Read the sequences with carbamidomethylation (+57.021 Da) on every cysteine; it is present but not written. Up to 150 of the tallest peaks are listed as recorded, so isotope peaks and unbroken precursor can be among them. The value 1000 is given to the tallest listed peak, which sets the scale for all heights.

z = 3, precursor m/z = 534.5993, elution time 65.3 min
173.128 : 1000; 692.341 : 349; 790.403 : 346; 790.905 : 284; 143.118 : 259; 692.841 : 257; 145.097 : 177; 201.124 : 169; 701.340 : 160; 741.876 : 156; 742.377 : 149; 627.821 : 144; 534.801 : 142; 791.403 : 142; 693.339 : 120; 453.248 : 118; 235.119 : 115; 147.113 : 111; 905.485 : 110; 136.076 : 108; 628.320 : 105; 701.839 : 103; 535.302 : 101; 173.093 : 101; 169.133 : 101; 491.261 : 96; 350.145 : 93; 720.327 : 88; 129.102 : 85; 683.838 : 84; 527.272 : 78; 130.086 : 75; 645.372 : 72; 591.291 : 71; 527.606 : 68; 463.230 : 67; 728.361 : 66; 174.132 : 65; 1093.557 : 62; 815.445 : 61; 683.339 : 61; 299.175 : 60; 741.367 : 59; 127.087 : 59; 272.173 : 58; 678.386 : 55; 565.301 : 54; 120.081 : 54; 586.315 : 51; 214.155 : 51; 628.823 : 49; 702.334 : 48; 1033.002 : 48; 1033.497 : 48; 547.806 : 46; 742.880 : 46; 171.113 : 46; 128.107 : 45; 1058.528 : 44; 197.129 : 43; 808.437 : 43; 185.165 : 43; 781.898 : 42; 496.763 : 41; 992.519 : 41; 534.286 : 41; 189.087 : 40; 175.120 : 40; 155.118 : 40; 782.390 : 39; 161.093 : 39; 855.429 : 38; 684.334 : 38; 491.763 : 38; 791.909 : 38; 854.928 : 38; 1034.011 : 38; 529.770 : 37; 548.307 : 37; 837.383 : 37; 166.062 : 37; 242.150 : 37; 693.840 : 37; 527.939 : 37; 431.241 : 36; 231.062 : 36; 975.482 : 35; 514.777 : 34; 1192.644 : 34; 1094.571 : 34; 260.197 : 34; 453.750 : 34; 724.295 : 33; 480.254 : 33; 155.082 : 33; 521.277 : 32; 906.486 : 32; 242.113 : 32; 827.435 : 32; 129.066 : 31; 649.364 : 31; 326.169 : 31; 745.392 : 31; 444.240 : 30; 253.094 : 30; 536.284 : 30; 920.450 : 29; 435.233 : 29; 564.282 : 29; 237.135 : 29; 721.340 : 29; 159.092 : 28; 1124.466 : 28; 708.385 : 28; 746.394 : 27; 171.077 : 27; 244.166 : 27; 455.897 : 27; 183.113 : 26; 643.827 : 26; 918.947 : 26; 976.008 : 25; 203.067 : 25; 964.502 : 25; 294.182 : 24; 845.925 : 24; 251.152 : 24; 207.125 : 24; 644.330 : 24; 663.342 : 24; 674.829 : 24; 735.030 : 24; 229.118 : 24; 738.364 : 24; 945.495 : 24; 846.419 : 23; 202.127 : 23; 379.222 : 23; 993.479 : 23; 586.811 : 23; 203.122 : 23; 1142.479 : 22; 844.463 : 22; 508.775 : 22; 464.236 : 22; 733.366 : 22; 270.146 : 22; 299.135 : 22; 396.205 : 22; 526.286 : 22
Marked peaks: y1+ = 147.113, y2+ = 260.197, y5+ = 565.301, y6+ = 678.386, y7+ = 815.445, y9+ = 1058.528, y9++ = 529.770, y10++ = 586.315, y11++ = 643.827, y12++ = 701.340, b2+ = 201.124, y1-H2O+ = 129.102, y1-NH3+ = 130.086, y12-H2O++ = 692.341, b2-H2O+ = 183.113, a2+ = 173.128, a2+ isotope = 174.132, b2+ isotope = 202.127, y10++ isotope = 586.811, y11++ isotope = 644.330, y12-H2O++ isotope = 692.841, y12-H2O++ 2nd isotope = 693.339, y12-H2O++ 3rd isotope = 693.840, y12++ isotope = 701.839
Best match: SIDDLNEHISSMLK [very high]
PTMs: none; Monoisotopic mass: 1600.7767 Da; Mass error: -0.4 ppm; Matched intensity: 30%; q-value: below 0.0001; Organism: Dicentrarchus labrax; Measured neutral mass: 1600.776 Da; Order not fixed by the main ion series: S1-I2, N6-E7, S10-M12
Likely co-fragmented peptide: GIQIVTSPYTIHFK [z=3] - b2+ = 171.113, y2+ = 294.182, y3+ = 431.241, y5+ = 645.372, y6+ = 808.437, y7+ = 905.485, y8+ = 992.519, y10+ = 1192.644

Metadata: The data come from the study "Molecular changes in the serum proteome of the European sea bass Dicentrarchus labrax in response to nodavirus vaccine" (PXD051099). Organism of origin: Dicentrarchus labrax. Cleaved with trypsin. Tandem mass spectra were obtained on Orbitrap Exploris 480.